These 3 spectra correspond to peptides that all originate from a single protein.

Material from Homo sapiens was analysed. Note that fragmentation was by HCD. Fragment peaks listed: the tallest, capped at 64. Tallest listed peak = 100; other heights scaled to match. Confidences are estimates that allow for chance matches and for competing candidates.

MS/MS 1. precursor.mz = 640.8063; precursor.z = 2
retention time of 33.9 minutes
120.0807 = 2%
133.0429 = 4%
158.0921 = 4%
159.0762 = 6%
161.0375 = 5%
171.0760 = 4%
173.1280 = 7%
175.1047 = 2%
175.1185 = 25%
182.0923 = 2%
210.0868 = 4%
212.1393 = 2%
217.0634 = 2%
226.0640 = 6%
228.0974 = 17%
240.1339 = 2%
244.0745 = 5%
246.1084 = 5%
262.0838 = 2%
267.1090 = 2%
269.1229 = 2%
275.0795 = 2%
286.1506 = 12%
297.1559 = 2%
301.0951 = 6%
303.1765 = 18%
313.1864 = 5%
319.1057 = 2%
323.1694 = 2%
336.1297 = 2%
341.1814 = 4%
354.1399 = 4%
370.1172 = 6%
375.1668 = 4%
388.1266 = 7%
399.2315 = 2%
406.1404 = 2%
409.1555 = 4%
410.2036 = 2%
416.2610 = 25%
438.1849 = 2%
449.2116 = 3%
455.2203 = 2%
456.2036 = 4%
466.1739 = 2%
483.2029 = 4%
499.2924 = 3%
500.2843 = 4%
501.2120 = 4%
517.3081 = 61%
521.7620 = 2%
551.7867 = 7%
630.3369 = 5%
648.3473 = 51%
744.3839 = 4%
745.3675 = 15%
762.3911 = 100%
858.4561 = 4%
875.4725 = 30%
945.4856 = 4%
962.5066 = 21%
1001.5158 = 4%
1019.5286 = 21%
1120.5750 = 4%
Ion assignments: y6+ = 762.3911, y4+ = 517.3081, y5+ = 648.3473, y7+ = 875.4725, y1+ = 175.1185, y3+ = 416.2610, y9+ = 1019.5286, y8+ = 962.5066, y2+ = 303.1765, int. TGS-H2O = 228.0974, y6-NH3+ = 745.3675, y2-NH3+ = 286.1506, y10-H2O++ = 551.7867, b4-H2O+ = 388.1266, int. TG = 159.0762, b3-H2O+ = 301.0951, int. TGS = 246.1084, y5-H2O+ = 630.3369, b2-H2O+ = 244.0745, y9-H2O+ = 1001.5158, y4-NH3+ = 500.2843, y6-H2O+ = 744.3839, y8-NH3+ = 945.4856, b5-H2O+ = 501.2120, a1+ = 133.0429, y7-NH3+ = 858.4561, y1-NH3+ = 158.0921, y10+ = 1120.5750, y4-H2O+ = 499.2924, b2+ = 262.0838, b3+ = 319.1057, y3-NH3+ = 399.2315, b4+ = 406.1404
Match: C[Carbamidomethyl]TGSLNMTLQR (almost certain)

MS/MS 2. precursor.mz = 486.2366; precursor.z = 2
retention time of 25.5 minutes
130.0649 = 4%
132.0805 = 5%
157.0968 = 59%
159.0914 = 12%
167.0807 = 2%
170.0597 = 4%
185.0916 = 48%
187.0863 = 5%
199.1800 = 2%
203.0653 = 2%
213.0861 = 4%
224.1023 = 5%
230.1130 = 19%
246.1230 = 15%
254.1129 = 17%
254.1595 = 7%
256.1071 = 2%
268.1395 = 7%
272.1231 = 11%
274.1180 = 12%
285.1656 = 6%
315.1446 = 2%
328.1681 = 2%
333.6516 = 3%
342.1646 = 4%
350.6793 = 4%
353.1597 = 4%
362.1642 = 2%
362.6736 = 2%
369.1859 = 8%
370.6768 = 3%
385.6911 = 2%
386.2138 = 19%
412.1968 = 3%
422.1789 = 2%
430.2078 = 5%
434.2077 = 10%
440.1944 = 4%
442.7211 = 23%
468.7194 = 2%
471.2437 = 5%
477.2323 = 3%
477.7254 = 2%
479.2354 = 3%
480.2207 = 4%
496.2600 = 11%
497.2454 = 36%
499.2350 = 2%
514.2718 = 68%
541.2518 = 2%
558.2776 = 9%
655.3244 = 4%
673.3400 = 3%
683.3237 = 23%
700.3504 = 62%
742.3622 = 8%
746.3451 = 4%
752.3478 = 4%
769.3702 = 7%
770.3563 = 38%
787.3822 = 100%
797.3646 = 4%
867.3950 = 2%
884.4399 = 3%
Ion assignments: y6+ = 787.3822, y4+ = 514.2718, y5+ = 700.3504, a2+ = 157.0968, b2+ = 185.0916, y6-NH3+ = 770.3563, y4-NH3+ = 497.2454, y7++ = 442.7211, y5-NH3+ = 683.3237, y3+ = 386.2138, y2+ = 230.1130, b3-H2O+ = 254.1129, int. SW-CO = 246.1230, imm. W = 159.0914, int. SW = 274.1180, b3+ = 272.1231, y4-H2O+ = 496.2600, y7-NH3++ = 434.2077, int. SWQR = 558.2776, y3-NH3+ = 369.1859, b6+ = 742.3622, y6-H2O+ = 769.3702, int. RP = 254.1595, int. QR = 285.1656, int. WQR = 471.2437, y5++ = 350.6793, b4-H2O+ = 440.1944, y2-NH3+ = 213.0861, y5-NH3++ = 342.1646, prec-H2O++ = 477.2323, y7+ = 884.4399, int. WQ = 315.1446, b2-H2O+ = 167.0807, int. SW-H2O = 256.1071, prec-NH3++ = 477.7254
Match: SPSWQRPN (almost certain)

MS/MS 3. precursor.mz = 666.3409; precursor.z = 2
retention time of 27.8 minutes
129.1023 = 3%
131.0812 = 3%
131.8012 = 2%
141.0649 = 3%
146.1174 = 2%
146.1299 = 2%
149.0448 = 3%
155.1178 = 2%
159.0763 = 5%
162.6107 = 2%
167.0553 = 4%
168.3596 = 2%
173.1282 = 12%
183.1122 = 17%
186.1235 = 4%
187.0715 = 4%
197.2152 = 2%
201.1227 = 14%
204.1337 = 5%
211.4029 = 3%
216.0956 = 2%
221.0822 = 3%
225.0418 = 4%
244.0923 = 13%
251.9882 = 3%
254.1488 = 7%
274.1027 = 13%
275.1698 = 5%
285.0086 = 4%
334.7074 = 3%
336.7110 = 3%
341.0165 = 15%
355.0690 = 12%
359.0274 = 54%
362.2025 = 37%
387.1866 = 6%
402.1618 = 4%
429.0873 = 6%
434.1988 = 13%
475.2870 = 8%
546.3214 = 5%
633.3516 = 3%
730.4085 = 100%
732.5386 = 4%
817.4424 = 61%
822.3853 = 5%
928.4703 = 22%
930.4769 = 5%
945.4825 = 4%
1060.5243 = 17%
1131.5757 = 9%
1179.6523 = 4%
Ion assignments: y8+ = 730.4085, y9+ = 817.4424, y4+ = 362.2025, y10-NH3+ = 928.4703, b2-H2O+ = 183.1122, y11+ = 1060.5243, b2+ = 201.1227, int. DQ = 244.0923, int. SAD = 274.1027, a2+ = 173.1282, y5+ = 475.2870, b3-H2O+ = 254.1488, b4+ = 387.1866, y6+ = 546.3214, y3+ = 275.1698, y2+ = 204.1337, int. SA = 159.0763, int. SADQ = 402.1618, y2-H2O+ = 186.1235, int. AD = 187.0715, y7+ = 633.3516, y1-H2O+ = 129.1023, int. SA-H2O = 141.0649, int. SA-CO = 131.0812, int. QS = 216.0956
Match: LSADQSPSALSAGK (almost certain)

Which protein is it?
PDZ and LIM domain protein 5 (PDLIM5, Q96HC4).

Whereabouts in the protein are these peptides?
CTGSLNMTLQR (73-83), LSADQSPSALSAGK (185-198), SPSWQRPN (360-367).

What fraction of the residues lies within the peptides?
Sequence coverage: 33/596 residues, 6%.